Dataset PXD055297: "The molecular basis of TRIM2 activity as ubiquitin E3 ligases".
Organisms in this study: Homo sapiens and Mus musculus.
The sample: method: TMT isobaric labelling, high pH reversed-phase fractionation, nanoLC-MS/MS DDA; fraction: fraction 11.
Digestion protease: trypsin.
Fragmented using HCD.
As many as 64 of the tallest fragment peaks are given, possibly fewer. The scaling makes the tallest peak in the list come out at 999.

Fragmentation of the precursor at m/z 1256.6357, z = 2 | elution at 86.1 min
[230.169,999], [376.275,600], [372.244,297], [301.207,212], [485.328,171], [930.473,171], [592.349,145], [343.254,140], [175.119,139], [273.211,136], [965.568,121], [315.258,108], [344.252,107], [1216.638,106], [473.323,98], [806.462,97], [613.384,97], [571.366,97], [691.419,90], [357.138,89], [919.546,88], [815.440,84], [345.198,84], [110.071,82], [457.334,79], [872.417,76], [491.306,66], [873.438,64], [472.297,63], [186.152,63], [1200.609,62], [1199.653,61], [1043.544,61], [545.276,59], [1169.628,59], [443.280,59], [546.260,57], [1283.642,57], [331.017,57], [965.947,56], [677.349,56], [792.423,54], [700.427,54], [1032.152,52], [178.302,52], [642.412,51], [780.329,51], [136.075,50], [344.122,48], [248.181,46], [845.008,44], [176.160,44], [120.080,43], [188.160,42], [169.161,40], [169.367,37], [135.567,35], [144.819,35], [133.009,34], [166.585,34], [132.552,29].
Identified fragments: y1 (376.275), y2 (491.306), y3 (592.349), y4 (691.419), y9 (1283.642), b1 (301.207), b2 (372.244), b3 (485.328), b4 (613.384), b5 (700.427), b6 (815.440), b7 (930.473), b8 (1043.544), a1 (273.211), a2 (344.252), a3 (457.334), F immonium (120.080), cleaved tag (230.169)
Peptide call: (tmt)-AAIQSDDLWDSFNEVTDK(tmt)
Assignment confidence: 99%
PTMs: a TMT 6/10/11-plex tag on the N-terminus and a TMT 6/10/11-plex tag on K18
Precursor mass error: +1.3 ppm
Bond coverage: 13 of 17
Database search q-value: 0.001
Protein: Leucyl-cystinyl aminopeptidase (Lnpep, Q8C129)
Residues: 582-599
Protein's organism: Mus musculus
Observed mass: 2511.257 Da
Peptide ends: one end was not made by the enzyme
Order not fixed by the main ion series: D10-E14